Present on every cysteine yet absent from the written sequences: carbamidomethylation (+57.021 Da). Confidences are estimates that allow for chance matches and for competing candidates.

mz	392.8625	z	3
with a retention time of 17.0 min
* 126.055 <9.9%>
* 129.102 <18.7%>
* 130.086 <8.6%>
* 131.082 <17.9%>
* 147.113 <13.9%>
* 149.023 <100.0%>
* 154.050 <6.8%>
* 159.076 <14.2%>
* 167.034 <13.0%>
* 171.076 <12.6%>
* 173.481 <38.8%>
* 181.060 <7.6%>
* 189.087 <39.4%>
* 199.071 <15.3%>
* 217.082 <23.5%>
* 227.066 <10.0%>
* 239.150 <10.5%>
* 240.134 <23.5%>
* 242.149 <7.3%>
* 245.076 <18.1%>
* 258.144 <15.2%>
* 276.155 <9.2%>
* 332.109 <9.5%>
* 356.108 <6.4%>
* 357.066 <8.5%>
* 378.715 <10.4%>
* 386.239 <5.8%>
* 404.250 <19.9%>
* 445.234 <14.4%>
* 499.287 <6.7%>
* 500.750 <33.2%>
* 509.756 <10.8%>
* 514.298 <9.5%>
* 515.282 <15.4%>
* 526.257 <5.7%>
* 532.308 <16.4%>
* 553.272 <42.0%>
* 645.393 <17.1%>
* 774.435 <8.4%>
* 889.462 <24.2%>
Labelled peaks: y1 +K at 147.113; y2 +E at 276.155; y3 +K at 404.250; y4 +Q at 532.308; y5 +L at 645.393; y6 +E at 774.435; y7 +D at 889.462; y7 2+ at 445.234; y8 2+ +E at 509.756; y9 2+ +S at 553.272; b2 +AS at 159.076; y1-H2O at 129.102; y1-NH3 at 130.086; y2-H2O at 258.144; y3-H2O at 386.239; y4-H2O at 514.298; y4-NH3 at 515.282; y6-H2O 2+ at 378.715; y8-H2O 2+ at 500.750; a2 at 131.082; SE-CO internal at 189.087; SE-H2O internal at 199.071; SE internal at 217.082; ED-H2O internal at 227.066; LQ internal at 242.149; ED internal at 245.076; SED internal at 332.109; ELQK internal at 499.287
Possible identities:
1. ASEDELQKEK: secure, 99%
PTMs: none
Matched intensity: 65%
Measured neutral mass: 1175.566 Da
Residues the ladder does not order: none

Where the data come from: Taxonomy: Chlamydomonas reinhardtii. Recorded for this sample: material: soluble secretome of mating gametes; extract: SDS-PAGE gel slice, tryptic digest. Proteins were subjected to digestion with trypsin. The measurements used Orbitrap Fusion as the mass spectrometer and HCD for fragmentation.